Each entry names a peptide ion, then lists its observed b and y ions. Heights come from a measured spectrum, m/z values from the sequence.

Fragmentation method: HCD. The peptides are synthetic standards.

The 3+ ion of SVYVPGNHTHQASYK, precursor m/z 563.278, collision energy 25
-----
* 147.113 6 <y1>
* 187.108 132 <b2>
* 310.176 8 <y2>
* 350.171 144 <b3>
* 397.208 4 <y3>
* 449.239 34 <b4>
* 468.245 14 <y4>
* 543.260 2 <y9++>
* 571.771 15 <y10++>
* 596.304 4 <y5>
* 620.297 1000 <y11++>
* 669.831 146 <y12++>
* 733.363 8 <y6>
* 751.363 603 <y13++>
* 834.410 6 <y7>
* 971.469 2 <y8>
* 1239.587 18 <y11>
-----

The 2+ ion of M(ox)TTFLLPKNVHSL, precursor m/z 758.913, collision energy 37
-----
* 110.071 487 <imm H>
* 132.102 30 <y1>
* 219.134 84 <y2>
* 249.090 1000 <b2>
* 350.138 181 <b3>
* 356.193 574 <y3>
* 397.730 44 <y7++>
* 454.272 24 <y8++>
* 455.261 96 <y4>
* 497.206 112 <b4>
* 569.304 162 <y5>
* 610.291 62 <b5>
* 634.872 9 <y11++>
* 697.399 95 <y6>
* 723.375 22 <b6>
* 794.452 903 <y7>
* 907.536 231 <y8>
* 1020.620 78 <y9>
* 1062.565 8 <b9>
* 1161.634 14 <b10>
* 1167.688 61 <y10>
* 1268.736 39 <y11>
-----

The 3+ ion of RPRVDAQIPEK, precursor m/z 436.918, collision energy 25
-----
* 147.113 267 <y1>
* 205.635 8 <b3++>
* 276.155 31 <y2>
* 312.682 342 <b5++>
* 348.201 21 <b6++>
* 373.208 236 <y3>
* 412.230 382 <b7++>
* 468.772 745 <b8++>
* 486.292 23 <y4>
* 517.299 69 <b9++>
* 576.822 51 <y10++>
* 581.820 1000 <b10++>
* 614.351 9 <y5>
* 624.358 25 <b5>
* 685.388 94 <y6>
* 823.453 22 <b7>
* 936.537 12 <b8>
-----

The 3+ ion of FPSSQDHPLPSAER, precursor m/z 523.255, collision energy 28
-----
* 175.119 207 <y1>
* 245.128 104 <b2>
* 280.145 97 <y5++>
* 385.214 134 <y7++>
* 400.172 58 <b7++>
* 453.743 60 <y8++>
* 505.241 319 <b9++>
* 511.257 174 <y9++>
* 559.283 860 <y5>
* 618.802 237 <y11++>
* 662.318 1000 <y12++>
* 710.844 773 <y13++>
* 769.420 305 <y7>
* 799.337 156 <b7>
-----

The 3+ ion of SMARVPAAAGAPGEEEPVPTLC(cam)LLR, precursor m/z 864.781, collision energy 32
-----
* 175.119 134 <y1>
* 392.710 93 <b8++>
* 401.287 25 <y3>
* 428.229 135 <b9++>
* 436.755 283 <y7++>
* 446.218 29 <b4>
* 456.740 179 <b10++>
* 492.258 26 <b11++>
* 540.785 23 <b12++>
* 545.286 55 <b5>
* 561.318 97 <y4>
* 569.295 20 <b13++>
* 674.402 73 <y5>
* 713.376 59 <b7>
* 775.449 60 <y6>
* 784.413 117 <b8>
* 805.416 214 <y14++>
* 855.451 134 <b9>
* 872.502 872 <y7>
* 912.472 126 <b10>
* 971.571 76 <y8>
* 983.509 893 <b11>
* 1068.623 1000 <y9>
* 1197.666 184 <y10>
* 1266.626 56 <b14>
* 1326.709 130 <y11>
* 1455.751 34 <y12>
* 1512.773 58 <y13>
* 1524.711 60 <b16>
* 1609.825 106 <y14>
-----

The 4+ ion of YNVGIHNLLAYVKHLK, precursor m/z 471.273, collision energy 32
-----
* 147.113 931 <y1>
* 260.197 472 <y2>
* 278.114 918 <b2>
* 312.713 150 <y5++>
* 394.245 452 <y6++>
* 397.256 843 <y3>
* 429.763 332 <y7++>
* 445.935 572 <y11+++>
* 483.629 165 <y12+++>
* 486.305 155 <y8++>
* 502.637 753 <y13+++>
* 525.351 667 <y4>
* 535.659 724 <y14+++>
* 542.847 125 <y9++>
* 573.674 181 <y15+++>
* 599.869 417 <y10++>
* 624.419 639 <y5>
* 668.398 1000 <y11++>
* 679.367 61 <b12++>
* 724.940 85 <y12++>
* 753.451 848 <y13++>
* 787.482 797 <y6>
* 802.985 91 <y14++>
* 858.520 896 <y7>
* 971.604 247 <y8>
* 1084.688 105 <y9>
* 1095.595 108 <b10>
* 1198.731 163 <y10>
-----

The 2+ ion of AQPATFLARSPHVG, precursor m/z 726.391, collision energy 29
-----
* 200.103 247 <b2>
* 297.156 30 <b3>
* 312.167 22 <y3>
* 409.219 32 <y4>
* 626.844 1000 <y12++>
* 639.341 142 <b12++>
* 652.353 28 <y6>
* 688.875 80 <b13++>
* 723.390 68 <y7>
* 836.474 93 <y8>
* 983.542 88 <y9>
* 1043.563 20 <b10>
* 1084.590 92 <y10>
* 1155.627 41 <y11>
* 1252.680 371 <y12>
-----

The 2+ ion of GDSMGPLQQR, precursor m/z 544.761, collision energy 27
-----
* 173.056 33 <b2>
* 175.119 51 <y1>
* 260.088 242 <b3>
* 303.178 113 <y2>
* 321.190 105 <y5++>
* 349.701 143 <y6++>
* 391.128 27 <b4>
* 415.221 109 <y7++>
* 431.236 102 <y3>
* 448.150 60 <b5>
* 458.737 72 <y8++>
* 641.373 477 <y5>
* 658.286 16 <b7>
* 698.394 1000 <y6>
* 786.345 9 <b8>
* 829.435 85 <y7>
* 914.404 4 <b9>
* 916.467 49 <y8>
-----

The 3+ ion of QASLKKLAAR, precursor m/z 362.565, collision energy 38
-----
* 175.119 1000 <y1>
* 200.103 35 <b2>
* 246.156 149 <y2>
* 279.690 31 <y5++>
* 317.193 732 <y3>
* 343.737 89 <y6++>
* 430.277 799 <y4>
* 558.372 537 <y5>
* 686.467 142 <y6>
-----

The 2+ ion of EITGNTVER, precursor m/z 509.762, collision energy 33
-----
* 175.119 132 <y1>
* 243.134 88 <b2>
* 304.162 112 <y2>
* 344.182 7 <b3>
* 388.698 22 <y7++>
* 403.230 108 <y3>
* 445.241 8 <y8++>
* 504.278 215 <y4>
* 618.321 194 <y5>
* 675.342 546 <y6>
* 776.390 1000 <y7>
* 889.474 9 <y8>
-----

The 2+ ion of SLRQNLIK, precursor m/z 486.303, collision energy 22
-----
* 147.113 723 <y1>
* 201.123 26 <b2>
* 260.197 232 <y2>
* 300.167 32 <b5++>
* 356.709 448 <b6++>
* 413.251 127 <b7++>
* 442.787 17 <y7++>
* 485.283 24 <b4>
* 599.326 127 <b5>
* 615.382 22 <y5>
* 712.410 755 <b6>
* 771.484 26 <y6>
* 825.494 1000 <b7>
-----

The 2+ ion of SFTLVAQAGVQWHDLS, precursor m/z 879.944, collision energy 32
-----
* 110.071 185 <imm H>
* 235.108 567 <b2>
* 336.155 1000 <b3>
* 449.239 242 <b4>
* 471.220 525 <y4>
* 471.227 525 <y8++>
* 548.308 176 <b5>
* 657.299 157 <y5>
* 941.448 262 <y8>
* 1012.485 660 <y9>
* 1211.580 835 <y11>
-----

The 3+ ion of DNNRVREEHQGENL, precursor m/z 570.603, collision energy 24
-----
* 132.102 147 <y1>
* 246.145 277 <y2>
* 375.187 40 <y3>
* 432.209 66 <y4>
* 442.720 58 <b7++>
* 507.242 60 <b8++>
* 556.260 196 <y9++>
* 560.267 169 <y5>
* 575.771 765 <b9++>
* 639.800 440 <b10++>
* 668.311 155 <b11++>
* 732.832 1000 <b12++>
* 789.854 718 <b13++>
-----